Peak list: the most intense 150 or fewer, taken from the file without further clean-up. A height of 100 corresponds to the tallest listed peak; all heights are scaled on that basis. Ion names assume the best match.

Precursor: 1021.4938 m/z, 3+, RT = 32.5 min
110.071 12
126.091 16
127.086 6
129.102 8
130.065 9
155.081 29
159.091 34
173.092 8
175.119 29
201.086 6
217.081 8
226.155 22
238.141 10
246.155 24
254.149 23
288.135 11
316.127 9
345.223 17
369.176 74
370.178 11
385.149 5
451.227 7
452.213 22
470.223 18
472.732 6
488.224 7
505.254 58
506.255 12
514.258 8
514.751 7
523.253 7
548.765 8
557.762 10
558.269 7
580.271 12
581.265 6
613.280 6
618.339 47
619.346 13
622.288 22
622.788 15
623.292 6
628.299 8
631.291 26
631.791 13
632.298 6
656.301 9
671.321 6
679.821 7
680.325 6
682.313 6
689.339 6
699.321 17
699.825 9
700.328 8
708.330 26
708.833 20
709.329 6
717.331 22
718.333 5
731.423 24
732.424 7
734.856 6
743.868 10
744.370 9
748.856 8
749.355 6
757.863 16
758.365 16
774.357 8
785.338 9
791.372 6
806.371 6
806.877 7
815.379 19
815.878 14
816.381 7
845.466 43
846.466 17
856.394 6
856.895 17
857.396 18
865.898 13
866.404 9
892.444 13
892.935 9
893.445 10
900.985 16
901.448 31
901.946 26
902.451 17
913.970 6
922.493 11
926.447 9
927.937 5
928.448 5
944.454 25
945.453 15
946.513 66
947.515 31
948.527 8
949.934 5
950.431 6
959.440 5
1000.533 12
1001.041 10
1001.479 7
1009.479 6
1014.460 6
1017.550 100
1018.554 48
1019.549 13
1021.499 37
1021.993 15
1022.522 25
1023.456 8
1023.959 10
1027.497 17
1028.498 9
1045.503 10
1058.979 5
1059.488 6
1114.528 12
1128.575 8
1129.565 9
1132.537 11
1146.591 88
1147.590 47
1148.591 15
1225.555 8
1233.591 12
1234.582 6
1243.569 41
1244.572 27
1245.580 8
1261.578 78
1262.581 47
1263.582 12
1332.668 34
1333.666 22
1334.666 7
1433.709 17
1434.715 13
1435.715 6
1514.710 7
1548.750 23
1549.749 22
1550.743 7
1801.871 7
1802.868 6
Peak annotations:
y1+ +R: 175.119
y2+ +A: 246.155
y3+ +V: 345.223
y4+ +C[Carbamidomethyl]: 505.254
y5+ +L: 618.339
y6+ +L: 731.423
y7+ +N: 845.466
y8+ +T: 946.513
y9+ +A: 1017.550
y10+ +E: 1146.591
y11+ +W: 1332.668
y12+ +T: 1433.709
y13+ +D: 1548.750
y16+ +PGV: 1801.871
y16++: 901.448
y18++ +SE: 1009.479
b2+ +EA: 201.086
b4+ +LH: 451.227
b5+ +E: 580.271
b6+ +H: 717.331
b7+ +G: 774.357
b8+ +K[Acetyl]: 944.454
b8++: 472.732
b9+ +T: 1045.503
b9++: 523.253
b10+ +S: 1132.537
b11+ +E: 1261.578
b11++: 631.291
b12++ +P: 679.821
b13++ +G: 708.330
b14+ +V: 1514.710
b14++: 757.863
b15++ +D: 815.379
b16++ +T: 865.898
b18++ +WE: 1023.456
b19++ +A: 1058.979
y4-NH3+: 488.224
y9-NH3+: 1000.533
y10-H2O+: 1128.575
y10-NH3+: 1129.565
y16-H2O++: 892.444
y16-NH3++: 892.935
y22-NH3++: 1233.591
b6-H2O+: 699.321
b8-H2O+: 926.447
b9-H2O+: 1027.497
b10-H2O+: 1114.528
b10-H2O++: 557.762
b11-H2O+: 1243.569
b11-H2O++: 622.288
b14-H2O++: 748.856
b15-H2O++: 806.371
b16-H2O++: 856.895
b17-H2O++: 949.934
b18-H2O++: 1014.460
a2+: 173.092
a6+: 689.339
int. PG-CO: 127.086
int. PG: 155.081
int. SE: 217.081
int. PGV: 254.149
int. TW: 288.135
int. WE: 316.127
int. PGVD: 369.176
int. PGVDT: 470.223
int. PGVDTW: 656.301
imm H: 110.071
imm K(ac)-NH3: 126.091
imm W: 159.091
int. PGVD iso1: 370.178
y4+ iso1: 506.255
b10-H2O++ iso1: 558.269
y5+ iso1: 619.346
b11-H2O++ iso1: 622.788
b11-H2O++ iso2: 623.292
b11++ iso1: 631.791
b11++ iso2: 632.298
b12++ iso1: 680.325
b6-H2O+ iso1: 700.328
b13++ iso1: 708.833
b13++ iso2: 709.329
b6+ iso1: 718.333
y6+ iso1: 732.424
b14-H2O++ iso1: 749.355
b14++ iso1: 758.365
b15-H2O++ iso1: 806.877
b15++ iso1: 815.878
b15++ iso2: 816.381
y7+ iso1: 846.466
b16-H2O++ iso1: 857.396
b16++ iso1: 866.404
y16++ iso1: 901.946
y16++ iso2: 902.451
b8+ iso1: 945.453
y8+ iso1: 947.515
b17-H2O++ iso1: 950.431
y9+ iso1: 1018.554
y9+ iso2: 1019.549
b18++ iso1: 1023.959
b9-H2O+ iso1: 1028.498
b19++ iso1: 1059.488
y10+ iso1: 1147.590
y10+ iso2: 1148.591
b11-H2O+ iso1: 1244.572
b11-H2O+ iso2: 1245.580
b11+ iso1: 1262.581
b11+ iso2: 1263.582
y11+ iso1: 1333.666
y11+ iso2: 1334.666
y12+ iso1: 1434.715
y12+ iso2: 1435.715
y13+ iso1: 1549.749
y13+ iso2: 1550.743
y16+ iso1: 1802.868
Proposed peptides:
1. EALHEHGK[Acetyl]TSEPGVDTWEATNLLC[Carbamidomethyl]VAR: 0.99
Mods: acetylation on K8 and carbamidomethylation on C24
Theoretical neutral mass: 3061.4563 Da
Backbone bonds with an ion: 24 of 26
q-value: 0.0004
Source protein: L-aspartate oxidase (nadB, Q9X8N8)
Location: 485-511
Organism: Streptomyces coelicolor
Neutral mass: 3061.460 Da

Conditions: Sampled organism(s): Streptomyces coelicolor. Recorded for this sample: strain: M145; material: mycelium cells; medium: TSB with 50 mM glucose; time: log phase, 2 days. Proteins were cut into peptides with trypsin. Spectra were recorded on Q Exactive HF-X using HCD fragmentation.